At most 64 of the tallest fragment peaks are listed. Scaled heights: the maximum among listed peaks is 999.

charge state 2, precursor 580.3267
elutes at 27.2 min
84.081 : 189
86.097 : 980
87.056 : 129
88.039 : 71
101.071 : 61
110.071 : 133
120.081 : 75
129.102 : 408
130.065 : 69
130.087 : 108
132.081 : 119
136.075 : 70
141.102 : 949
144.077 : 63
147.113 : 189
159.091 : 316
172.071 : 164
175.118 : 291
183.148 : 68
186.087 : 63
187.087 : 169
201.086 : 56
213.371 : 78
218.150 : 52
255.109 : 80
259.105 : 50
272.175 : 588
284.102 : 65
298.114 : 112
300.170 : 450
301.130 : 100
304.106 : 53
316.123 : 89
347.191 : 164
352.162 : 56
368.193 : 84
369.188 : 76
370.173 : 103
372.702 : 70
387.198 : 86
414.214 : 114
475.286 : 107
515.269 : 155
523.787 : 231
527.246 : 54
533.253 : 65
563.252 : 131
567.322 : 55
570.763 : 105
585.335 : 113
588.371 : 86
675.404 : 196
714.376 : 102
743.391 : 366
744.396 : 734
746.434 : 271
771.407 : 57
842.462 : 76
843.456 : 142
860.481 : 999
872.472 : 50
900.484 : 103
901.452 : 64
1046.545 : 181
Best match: IWNASLKAEK
Certainty: confident, 99%
Lower-ranked matches: none in contention
Molecular formula: C53H86N14O15 | Theoretical neutral mass: 1158.6397 Da | Mass error: -0.7 ppm | Matched intensity: 53% | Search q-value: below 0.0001 | Observed mass: 1158.639 Da
Annotation: y1 +K = 147.113, y3 +AE = 347.191, y4 +K = 475.286, y5 +L = 588.371, y6 +S = 675.404, y7 +A = 746.434, y8 +N = 860.481, y9 2+ +W = 523.787, b2 +IW = 300.170, b3 +N = 414.214, y1-H2O = 129.102, y1-NH3 = 130.087, y8-H2O = 842.462, y8-NH3 = 843.456, y9-NH3 2+ = 515.269, a2 = 272.175, int(NA) = 186.087, int(AE) = 201.086, int(WN) = 301.130, immonium K-NH3 = 84.081, immonium L/I = 86.097, immonium N = 87.056, immonium W = 159.091

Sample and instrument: The biological source of the sample is Maribacter sp. MAR_2009_72. The sample: strain: MAR_2009_72 (DSM 29384); material: cells; medium: HaHa_100V with 0.3 g/L casamino acids; treatment: galactose; dose: 2 g/L; time: harvest at OD600 0.25. The protease used was trypsin. Fragmentation by HCD; spectra measured on Q Exactive HF.